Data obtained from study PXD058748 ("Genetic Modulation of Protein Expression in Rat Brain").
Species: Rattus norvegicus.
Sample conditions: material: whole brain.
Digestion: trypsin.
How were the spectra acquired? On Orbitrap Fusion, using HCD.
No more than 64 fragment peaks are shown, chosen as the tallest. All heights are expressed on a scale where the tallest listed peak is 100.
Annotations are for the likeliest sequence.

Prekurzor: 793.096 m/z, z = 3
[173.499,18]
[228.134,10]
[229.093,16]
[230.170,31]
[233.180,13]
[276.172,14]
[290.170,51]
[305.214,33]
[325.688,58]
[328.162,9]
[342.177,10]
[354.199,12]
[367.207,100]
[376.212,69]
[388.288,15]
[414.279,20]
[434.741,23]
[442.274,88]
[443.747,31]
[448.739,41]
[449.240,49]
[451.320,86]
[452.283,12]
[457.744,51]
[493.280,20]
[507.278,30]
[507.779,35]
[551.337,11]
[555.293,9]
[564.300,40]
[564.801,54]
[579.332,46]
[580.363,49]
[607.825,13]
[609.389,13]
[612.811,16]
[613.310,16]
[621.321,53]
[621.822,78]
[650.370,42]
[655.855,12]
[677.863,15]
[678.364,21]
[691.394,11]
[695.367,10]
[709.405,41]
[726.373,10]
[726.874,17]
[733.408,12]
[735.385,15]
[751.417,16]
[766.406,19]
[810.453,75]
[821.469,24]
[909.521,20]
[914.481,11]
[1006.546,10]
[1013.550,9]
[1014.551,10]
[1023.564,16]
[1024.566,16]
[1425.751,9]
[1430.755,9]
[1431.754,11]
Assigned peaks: 451.32 y1 +K(+304.21); 580.36 y2 +E; 709.41 y3 +E; 810.45 y4 +T; 909.52 y5 +V; 1023.56 y6 +N; 442.27 b1 +(+304.21)-H; 579.33 b2 +H; 290.17 b2++; 650.37 b3 +A; 325.69 b3++; 751.42 b4 +T; 376.21 b4++; 914.48 b5 +Y; 457.74 b5++; 1013.55 b6 +V; 507.28 b6++; 564.30 b7++ +N; 621.32 b8++ +N; 677.86 b9++ +L; 691.39 y3-H2O; 1006.55 y6-NH3; 733.41 b4-H2O; 367.21 b4-H2O++; 448.74 b5-H2O++; 555.29 b7-H2O++; 612.81 b8-NH3++; 726.37 b10-NH3++; 414.28 a1; 551.34 a2; 228.13 int. NL; 229.09 int. NN; 328.16 int. VNN; 342.18 int. NNL; 305.21 cleaved tag; 507.78 b6++ 13C; 564.80 b7++ 13C; 613.31 b8-NH3++ 13C; 621.82 b8++ 13C; 678.36 b9++ 13C; 726.87 b10-NH3++ 13C; 1014.55 b6 13C; 1024.57 y6 13C
Candidate peptides:
* (+304.21)-HHATYVNNLNVTEEK(+304.21) 0.99
PTMs: a TMTpro tag on the N-terminus and a TMTpro tag on K15; Elemental formula: C92[13C]14H167N25[15N]4O32; Intensity explained: 79%; Backbone bonds with an ion: 14 of 14; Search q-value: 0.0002; Precursor neutral mass: 2376.266 Da; Order taken from the database: none